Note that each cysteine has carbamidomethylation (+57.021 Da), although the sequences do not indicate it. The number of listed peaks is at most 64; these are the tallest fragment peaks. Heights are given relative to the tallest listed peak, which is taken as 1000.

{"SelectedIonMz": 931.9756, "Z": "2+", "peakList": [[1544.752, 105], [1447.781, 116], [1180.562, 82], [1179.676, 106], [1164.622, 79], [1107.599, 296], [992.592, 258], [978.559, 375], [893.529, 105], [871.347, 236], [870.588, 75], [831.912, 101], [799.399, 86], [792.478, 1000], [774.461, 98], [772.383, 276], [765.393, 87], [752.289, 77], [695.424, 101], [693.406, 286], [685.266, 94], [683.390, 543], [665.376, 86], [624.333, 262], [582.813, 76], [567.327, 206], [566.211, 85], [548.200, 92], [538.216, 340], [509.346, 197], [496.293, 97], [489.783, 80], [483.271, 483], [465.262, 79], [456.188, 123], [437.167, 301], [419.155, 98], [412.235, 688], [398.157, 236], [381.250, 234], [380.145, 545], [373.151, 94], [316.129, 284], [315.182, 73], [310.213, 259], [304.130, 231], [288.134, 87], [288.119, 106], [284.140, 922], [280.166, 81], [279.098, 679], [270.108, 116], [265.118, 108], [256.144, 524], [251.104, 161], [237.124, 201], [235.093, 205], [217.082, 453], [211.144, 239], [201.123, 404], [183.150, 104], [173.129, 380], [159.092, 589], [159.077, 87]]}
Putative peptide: VTPWKAPIVWEGTYDT (90%)
Chemical formula: C89H127N19O25
Monoisotopic mass: 1861.9251 Da
Error: +6.2 ppm
Explained intensity: 49%
Bonds covered: 7 of 15
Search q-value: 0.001
Measured neutral mass: 1861.937 Da
Order not fixed by the main ion series: V1-T2, P3-A6, P7-I8, E11-T13, D15-T16
Ion assignments:
mz,ion
235.09,y2
398.16,y3
685.27,y6
871.35,y7
1180.56,y10
831.91,y14 2+
201.12,b2
683.39,b6
893.53,b8
992.59,b9
217.08,y2-H2O
380.15,y3-H2O
538.22,y5-H2O
280.17,b3-H2O
665.38,b6-H2O
1447.78,b13-H2O
173.13,a2
270.11,int. EGT-H2O
288.12,int. EGT
310.21,int. PIV
373.15,int. WEG
381.25,int. APIV
412.24,int. PWK
437.17,int. GTYD
483.27,int. PWKA
496.29,int. PIVW
693.41,int. PWKAPI
159.09,imm. W

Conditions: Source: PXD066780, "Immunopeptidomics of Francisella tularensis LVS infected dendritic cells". Enzyme: none (no digestion step). Instrument: Q Exactive.